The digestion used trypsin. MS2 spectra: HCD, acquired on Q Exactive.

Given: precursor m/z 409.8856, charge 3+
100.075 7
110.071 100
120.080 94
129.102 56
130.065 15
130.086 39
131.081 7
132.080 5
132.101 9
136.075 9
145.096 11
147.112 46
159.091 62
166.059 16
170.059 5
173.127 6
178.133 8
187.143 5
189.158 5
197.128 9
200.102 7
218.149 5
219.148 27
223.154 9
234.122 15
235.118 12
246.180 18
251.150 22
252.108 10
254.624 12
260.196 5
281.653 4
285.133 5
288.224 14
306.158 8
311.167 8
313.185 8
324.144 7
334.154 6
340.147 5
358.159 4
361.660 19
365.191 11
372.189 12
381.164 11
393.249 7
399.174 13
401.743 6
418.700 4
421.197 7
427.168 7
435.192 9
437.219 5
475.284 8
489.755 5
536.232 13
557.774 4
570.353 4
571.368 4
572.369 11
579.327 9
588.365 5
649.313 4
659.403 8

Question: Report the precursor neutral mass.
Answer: Mass (neutral) 1226.635 Da, computed as (m/z − 1.00728) × 3.

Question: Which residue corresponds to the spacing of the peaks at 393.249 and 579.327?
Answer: The interval measures 186.078 and matches tryptophan (W), residue mass 186.079.

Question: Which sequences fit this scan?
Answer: LHNFHWFVK (99%)

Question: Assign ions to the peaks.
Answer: 147.11 [y1+] | 246.18 [y2+] | 393.25 [y3+] | 197.13 [y3++] | 579.33 [y4+] | 557.77 [y8++] | 372.19 [y8+++] | 251.15 [b2+] | 365.19 [b3+] | 649.31 [b5+] | 129.10 [y1-H2O+] | 130.09 [y1-NH3+] | 281.65 [y4-NH3++] | 223.15 [a2+] | 252.11 [int. HN] | 285.13 [int. FH] | 306.16 [int. WF-CO] | 324.14 [int. HW] | 334.15 [int. WF] | 399.17 [int. HNF] | 536.23 [int. HNFH] | 110.07 [Imm-H] | 120.08 [Imm-F] | 159.09 [Imm-W]